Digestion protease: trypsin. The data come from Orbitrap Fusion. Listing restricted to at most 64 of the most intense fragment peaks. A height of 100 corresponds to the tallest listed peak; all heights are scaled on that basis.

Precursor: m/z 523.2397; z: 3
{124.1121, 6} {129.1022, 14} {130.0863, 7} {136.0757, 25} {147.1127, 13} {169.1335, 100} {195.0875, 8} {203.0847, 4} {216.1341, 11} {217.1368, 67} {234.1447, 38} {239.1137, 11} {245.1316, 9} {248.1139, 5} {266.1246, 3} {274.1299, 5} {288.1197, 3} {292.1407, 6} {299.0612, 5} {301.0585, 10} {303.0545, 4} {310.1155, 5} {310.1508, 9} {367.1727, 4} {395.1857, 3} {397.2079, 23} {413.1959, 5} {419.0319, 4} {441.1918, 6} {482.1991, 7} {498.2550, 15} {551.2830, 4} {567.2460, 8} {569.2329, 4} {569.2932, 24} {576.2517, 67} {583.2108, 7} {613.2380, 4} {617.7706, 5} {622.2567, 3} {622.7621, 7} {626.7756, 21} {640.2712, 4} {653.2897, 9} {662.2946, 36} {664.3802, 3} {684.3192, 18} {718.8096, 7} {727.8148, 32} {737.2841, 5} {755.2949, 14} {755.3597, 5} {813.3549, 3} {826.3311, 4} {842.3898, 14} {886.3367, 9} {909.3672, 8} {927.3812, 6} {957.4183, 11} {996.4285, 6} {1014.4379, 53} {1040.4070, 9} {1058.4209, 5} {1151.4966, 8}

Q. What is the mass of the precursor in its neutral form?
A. Subtract 1.00728 from the m/z and multiply the result by 3: 1566.697 Da.

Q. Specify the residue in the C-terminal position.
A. K (lysine).

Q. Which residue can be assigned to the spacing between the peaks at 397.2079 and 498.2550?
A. The observed gap, 101.0471, agrees with the residue mass of threonine (T), 101.0477.

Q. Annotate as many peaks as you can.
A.
147.1127,y1
234.1447,y2
397.2079,y3
498.2550,y4
569.2932,y5
684.3192,y6
755.3597,y7
842.3898,y8
957.4183,y9
1014.4379,y10
1151.4966,y11
576.2517,y11++
626.7756,y12++
662.2946,y13++
727.8148,y14++
245.1316,b2
813.3549,b8
129.1022,y1-H2O
130.0863,y1-NH3
216.1341,y2-H2O
551.2830,y5-H2O
996.4285,y10-H2O
567.2460,y11-H2O++
617.7706,y12-H2O++
653.2897,y13-H2O++
718.8096,y14-H2O++
217.1368,a2
195.0875,int HG
203.0847,int MA
239.1137,int TH
288.1197,int DAT
292.1407,int ATH-H2O
310.1155,int HGD
310.1508,int ATH
367.1727,int ATHG
441.1918,int MATH
136.0757,immonium Y

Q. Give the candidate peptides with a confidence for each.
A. LMATHGDSADATYSK, probability 0.99

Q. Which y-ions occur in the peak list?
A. y1, y2, y3, y4, y5, y6, y7, y8, y9, y10, y11, y12, y13 and y14.

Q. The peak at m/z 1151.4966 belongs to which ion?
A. That's y11 at m/z 1151.4966, in other words the last 11 residues (HGDSADATYSK), charge 1+.

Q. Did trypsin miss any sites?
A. Zero.

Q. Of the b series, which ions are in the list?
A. b2 and b8.